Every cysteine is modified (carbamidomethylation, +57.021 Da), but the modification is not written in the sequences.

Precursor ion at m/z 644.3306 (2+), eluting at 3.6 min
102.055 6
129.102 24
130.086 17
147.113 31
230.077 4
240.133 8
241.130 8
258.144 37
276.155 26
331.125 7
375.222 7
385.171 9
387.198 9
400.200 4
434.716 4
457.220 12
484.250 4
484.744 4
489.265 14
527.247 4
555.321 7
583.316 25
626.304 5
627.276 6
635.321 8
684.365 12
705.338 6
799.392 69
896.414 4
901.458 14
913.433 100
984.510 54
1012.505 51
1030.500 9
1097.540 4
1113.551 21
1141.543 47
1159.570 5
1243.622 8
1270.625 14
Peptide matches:
- TREPVTDNVEK (firm, 99%)
Modified residues: none; Elemental formula: C53H90N16O21; Mass error: +0.0 ppm; Share of listed intensity explained: 91%; Backbone bonds with an ion: 9 of 10; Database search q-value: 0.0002; Residues the ladder does not order: T1-R2
Peak identities: imm. E (102.055), y1-H2O+ (129.102), y1-NH3+ (130.086), y1+ (147.113), int(DN) (230.077), b2-NH3+ (241.130), y2-H2O+ (258.144), y2+ (276.155), int(TDN) (331.125), y3+ (375.222), b3+ (387.198), b7++ (400.200), b8++ (457.220), b4+ (484.250), y4+ (489.265), int(PVTDN) (527.247), a5+ (555.321), b5+ (583.316), precursor-H2O++ (635.321), b6+ (684.365), y6+ (705.338), b7+ (799.392), b8-NH3+ (896.414), y8+ (901.458), b8+ (913.433), a9+ (984.510), b9+ (1012.505), y9+ (1030.500), a10+ (1113.551), b10+ (1141.543)

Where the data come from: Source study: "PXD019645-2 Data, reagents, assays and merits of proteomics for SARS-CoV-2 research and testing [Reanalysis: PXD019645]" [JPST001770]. The digest was prepared with trypsin. The mass spectrometer used for acquisition was Orbitrap Fusion Lumos.